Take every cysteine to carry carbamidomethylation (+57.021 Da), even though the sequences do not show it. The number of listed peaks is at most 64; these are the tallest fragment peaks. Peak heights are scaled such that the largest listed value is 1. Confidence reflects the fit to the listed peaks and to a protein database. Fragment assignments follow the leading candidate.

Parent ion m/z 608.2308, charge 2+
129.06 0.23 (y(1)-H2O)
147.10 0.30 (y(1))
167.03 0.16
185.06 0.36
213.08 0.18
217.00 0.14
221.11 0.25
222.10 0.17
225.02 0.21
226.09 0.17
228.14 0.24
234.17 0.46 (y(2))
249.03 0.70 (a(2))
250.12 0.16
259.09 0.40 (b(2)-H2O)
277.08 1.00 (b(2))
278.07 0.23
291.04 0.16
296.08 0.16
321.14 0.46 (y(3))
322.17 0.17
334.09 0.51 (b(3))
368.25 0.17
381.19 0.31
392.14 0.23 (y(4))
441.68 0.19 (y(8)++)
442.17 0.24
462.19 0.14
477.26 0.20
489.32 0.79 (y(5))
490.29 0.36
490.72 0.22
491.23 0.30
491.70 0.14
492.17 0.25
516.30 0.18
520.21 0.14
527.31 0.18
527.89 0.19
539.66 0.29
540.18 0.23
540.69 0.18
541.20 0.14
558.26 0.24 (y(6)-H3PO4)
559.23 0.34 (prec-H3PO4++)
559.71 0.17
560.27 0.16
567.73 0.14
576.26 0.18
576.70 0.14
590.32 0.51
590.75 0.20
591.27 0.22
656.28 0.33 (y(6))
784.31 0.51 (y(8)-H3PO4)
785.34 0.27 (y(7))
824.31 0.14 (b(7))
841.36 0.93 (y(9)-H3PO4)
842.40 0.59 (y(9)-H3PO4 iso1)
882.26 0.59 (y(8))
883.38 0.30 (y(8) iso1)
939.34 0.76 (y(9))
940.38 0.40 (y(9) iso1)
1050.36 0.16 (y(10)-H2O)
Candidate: M[Oxidation]EGPES[Phospho]PASSK, probability 0.99
Modifications: oxidation on M1 and phosphorylation on S6 | Error: -4.6 ppm | Share of listed intensity explained: 56% | From protein: Protein LNK2 (LNK2, F4JCX9) | Residues: 590-600 | Neutral mass: 1214.447 Da

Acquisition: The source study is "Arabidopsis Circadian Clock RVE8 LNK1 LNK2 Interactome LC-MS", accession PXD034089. Sample species: Arabidopsis thaliana. The sample: material: seedlings; medium: half-strength Murashige and Skoog agar with 1% sucrose; setting: 12 h light:12 h dark, 22 °C. Recorded on Orbitrap Fusion Lumos. Expect fragment mass errors of up to 0.5 m/z.